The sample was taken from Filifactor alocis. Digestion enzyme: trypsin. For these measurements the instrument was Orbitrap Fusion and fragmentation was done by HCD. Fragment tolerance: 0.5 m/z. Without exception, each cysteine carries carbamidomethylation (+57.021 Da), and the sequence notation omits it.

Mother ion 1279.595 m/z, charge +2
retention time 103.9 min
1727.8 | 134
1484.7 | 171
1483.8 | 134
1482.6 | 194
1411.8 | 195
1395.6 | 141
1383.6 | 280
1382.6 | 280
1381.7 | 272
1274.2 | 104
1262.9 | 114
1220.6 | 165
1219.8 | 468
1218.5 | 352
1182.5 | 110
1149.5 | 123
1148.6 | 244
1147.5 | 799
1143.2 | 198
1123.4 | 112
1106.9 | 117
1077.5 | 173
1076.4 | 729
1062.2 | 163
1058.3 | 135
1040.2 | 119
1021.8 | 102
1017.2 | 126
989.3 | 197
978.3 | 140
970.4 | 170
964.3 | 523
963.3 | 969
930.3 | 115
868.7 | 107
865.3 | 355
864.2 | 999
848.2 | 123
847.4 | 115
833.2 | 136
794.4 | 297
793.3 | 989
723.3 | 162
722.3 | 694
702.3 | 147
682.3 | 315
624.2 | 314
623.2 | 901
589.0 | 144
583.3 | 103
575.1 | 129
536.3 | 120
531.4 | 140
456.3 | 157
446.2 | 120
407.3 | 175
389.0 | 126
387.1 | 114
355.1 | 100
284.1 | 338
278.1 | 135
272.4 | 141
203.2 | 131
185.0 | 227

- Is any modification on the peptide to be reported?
  Nope.

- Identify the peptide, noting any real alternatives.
  TTVATDENDETYAAIVAAVSEEMK, almost certain

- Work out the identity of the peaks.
  185.0 is b2-18, 203.2 is b2, 278.1 is y2, 284.1 is b3-18, 355.1 is b4-18, 407.3 is y3, 446.2 is a5, 456.3 is b5-18, 536.3 is y4, 623.2 is y5, 624.2 is y5 iso1, 682.3 is y13-18(2+), 722.3 is y6, 723.3 is y6 iso1, 793.3 is y7, 794.4 is y7 iso1, 847.4 is y8-17, 864.2 is y8, 865.3 is y8 iso1, 930.3 is b9-17, 963.3 is y9, 964.3 is y9 iso1, 1058.3 is b10-18, 1076.4 is b10 or y10, 1147.5 is y11, 1148.6 is y11 iso1, 1218.5 is y12, 1381.7 is y13, 1382.6 is y13 iso1, 1482.6 is y14 or b14